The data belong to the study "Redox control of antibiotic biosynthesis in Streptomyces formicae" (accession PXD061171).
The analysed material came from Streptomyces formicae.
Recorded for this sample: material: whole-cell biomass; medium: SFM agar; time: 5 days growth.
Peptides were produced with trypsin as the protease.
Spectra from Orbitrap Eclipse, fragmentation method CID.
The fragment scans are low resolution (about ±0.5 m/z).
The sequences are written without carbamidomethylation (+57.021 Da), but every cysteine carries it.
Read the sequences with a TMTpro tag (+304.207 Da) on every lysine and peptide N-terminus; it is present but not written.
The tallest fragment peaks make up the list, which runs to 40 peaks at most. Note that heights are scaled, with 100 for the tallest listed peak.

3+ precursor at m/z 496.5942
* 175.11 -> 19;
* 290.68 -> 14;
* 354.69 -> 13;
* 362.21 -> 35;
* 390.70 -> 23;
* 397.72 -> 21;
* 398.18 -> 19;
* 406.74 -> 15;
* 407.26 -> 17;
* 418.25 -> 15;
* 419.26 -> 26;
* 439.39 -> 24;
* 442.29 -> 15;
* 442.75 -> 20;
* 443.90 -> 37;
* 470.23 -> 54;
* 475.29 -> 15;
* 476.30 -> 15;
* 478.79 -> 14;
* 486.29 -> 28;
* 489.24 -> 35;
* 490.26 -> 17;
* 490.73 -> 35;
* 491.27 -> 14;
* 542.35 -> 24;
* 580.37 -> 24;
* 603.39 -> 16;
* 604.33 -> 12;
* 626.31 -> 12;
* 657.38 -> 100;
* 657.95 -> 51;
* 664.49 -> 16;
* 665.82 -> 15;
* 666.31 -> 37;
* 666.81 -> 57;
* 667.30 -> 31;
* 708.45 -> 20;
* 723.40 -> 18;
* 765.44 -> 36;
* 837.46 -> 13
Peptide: FQAGGPHAQDR
How sure: high, 99%
Chemical formula: C58[13C]7H99N19[15N]2O19
Mass error: +0.4 ppm
Explained intensity: 40%
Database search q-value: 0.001
Termini: one end was not made by the enzyme
Residues the ladder does not order: F1-Q2, Q9-D10
Fragment assignments: y1 175.11, y6 2+ 362.21, y7 2+ 390.70, y3 418.25, y8 2+ 419.26, y4 489.24, parent-H2O 3+ 490.73, b2 580.37, y5 626.31, b10 2+ 657.38, b4 708.45, y6 723.40, b5 765.44, y8 837.46